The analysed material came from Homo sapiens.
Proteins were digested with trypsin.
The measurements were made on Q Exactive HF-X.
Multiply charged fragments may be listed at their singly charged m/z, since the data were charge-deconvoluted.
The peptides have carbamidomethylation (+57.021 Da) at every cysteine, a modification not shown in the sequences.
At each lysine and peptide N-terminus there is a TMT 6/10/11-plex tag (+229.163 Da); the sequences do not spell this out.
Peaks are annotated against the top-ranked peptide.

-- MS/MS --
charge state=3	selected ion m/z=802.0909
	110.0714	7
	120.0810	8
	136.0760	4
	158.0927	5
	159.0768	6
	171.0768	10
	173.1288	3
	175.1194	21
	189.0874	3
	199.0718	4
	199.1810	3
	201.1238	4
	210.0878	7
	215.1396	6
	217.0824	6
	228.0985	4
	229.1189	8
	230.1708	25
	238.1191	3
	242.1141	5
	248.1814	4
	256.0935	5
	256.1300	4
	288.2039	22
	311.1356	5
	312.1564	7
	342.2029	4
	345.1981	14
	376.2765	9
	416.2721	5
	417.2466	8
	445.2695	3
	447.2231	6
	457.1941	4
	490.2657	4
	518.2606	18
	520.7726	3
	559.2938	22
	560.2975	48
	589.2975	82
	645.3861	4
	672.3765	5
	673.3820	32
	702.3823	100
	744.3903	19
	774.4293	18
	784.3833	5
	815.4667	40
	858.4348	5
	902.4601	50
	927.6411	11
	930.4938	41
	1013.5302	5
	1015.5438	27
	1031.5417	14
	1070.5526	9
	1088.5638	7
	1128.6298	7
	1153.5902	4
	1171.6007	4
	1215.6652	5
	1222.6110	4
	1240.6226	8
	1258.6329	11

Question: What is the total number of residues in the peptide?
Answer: It has 21 residues.

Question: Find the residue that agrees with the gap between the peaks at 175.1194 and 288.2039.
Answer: Here the gap is 113.0845, a match for leucine or isoleucine (L/I) with its residue mass of 113.0841.

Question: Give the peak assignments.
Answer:
- b5, 702.3823
- b4, 589.2975
- y8, 902.4601
- b7, 930.4938
- b6, 815.4667
- y9, 1015.5438
- tag ion, 230.1708
- y2, 288.2039
- y1, 175.1194
- y6, 744.3903
- b3, 518.2606
- b8, 1031.5417
- b11-H2O, 1258.6329
- int TS-H2O, 171.0768
- b9-H2O, 1070.5526
- int LD, 229.1189
- y3, 417.2466
- y10, 1128.6298
- b9, 1088.5638
- int IT, 215.1396
- int TG, 159.0768
- b2, 447.2231
- int DT, 217.0824
- y11, 1215.6652
- b8-H2O, 1013.5302
- y1-NH3, 158.0927
- y7-NH3, 784.3833
- int SL, 201.1238
- int PTEE, 457.1941
- int ILD, 342.2029
- int DT-H2O, 199.0718
- b10-H2O, 1171.6007
- int TGP, 256.1300
- a3, 490.2657
- int TGP-H2O, 238.1191
- int TS, 189.0874
- int SL-CO, 173.1288

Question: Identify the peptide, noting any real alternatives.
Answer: GCAAILDTGTSLITGPTEEIR
Confidence: very strong

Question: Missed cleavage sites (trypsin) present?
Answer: No, none.